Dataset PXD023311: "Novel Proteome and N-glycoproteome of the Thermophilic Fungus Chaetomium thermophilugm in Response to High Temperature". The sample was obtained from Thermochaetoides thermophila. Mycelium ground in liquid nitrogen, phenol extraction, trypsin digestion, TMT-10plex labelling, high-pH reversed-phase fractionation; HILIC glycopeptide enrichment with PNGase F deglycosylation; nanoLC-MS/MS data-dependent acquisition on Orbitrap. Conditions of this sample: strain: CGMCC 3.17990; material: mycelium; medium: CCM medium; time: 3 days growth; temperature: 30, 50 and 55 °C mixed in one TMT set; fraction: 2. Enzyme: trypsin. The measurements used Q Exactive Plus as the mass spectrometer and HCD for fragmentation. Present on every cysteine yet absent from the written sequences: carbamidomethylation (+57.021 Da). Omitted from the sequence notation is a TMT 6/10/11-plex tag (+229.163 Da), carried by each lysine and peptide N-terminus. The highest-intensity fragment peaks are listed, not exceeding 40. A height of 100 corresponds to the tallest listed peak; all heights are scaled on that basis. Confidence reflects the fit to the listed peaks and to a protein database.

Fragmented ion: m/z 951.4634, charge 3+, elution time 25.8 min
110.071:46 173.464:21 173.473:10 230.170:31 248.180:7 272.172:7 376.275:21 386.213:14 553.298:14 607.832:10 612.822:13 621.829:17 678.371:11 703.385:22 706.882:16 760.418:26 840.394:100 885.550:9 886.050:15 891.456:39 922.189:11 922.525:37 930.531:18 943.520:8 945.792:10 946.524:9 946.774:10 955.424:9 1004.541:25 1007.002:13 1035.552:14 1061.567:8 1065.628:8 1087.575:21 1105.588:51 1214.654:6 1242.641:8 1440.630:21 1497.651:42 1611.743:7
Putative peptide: TGPFAGMITHLGPSTEADPNQDNPR
Confidence in the match: 99%
Theoretical neutral mass: 2851.3762 Da
Intensity explained: 70%
Protein: Tyrosinase copper-binding domain-containing protein (CTHT_0018720, G0S2W4)
Residues: 209-233
Organism: Chaetomium thermophilum
Assigned peaks:
110.071: imm(H)
230.170: tag ion
272.172: y2
386.213: y3
612.822: b10-H2O^2
621.829: b10^2
678.371: b11^2
703.385: b5
706.882: b12^2
760.418: b6
840.394: y7
891.456: b7
945.792: precursor-NH3^3
955.424: y8
1004.541: b8
1007.002: b18^2
1087.575: b9-H2O
1105.588: b9
1214.654: a10
1242.641: b10
1440.630: y13
1497.651: y14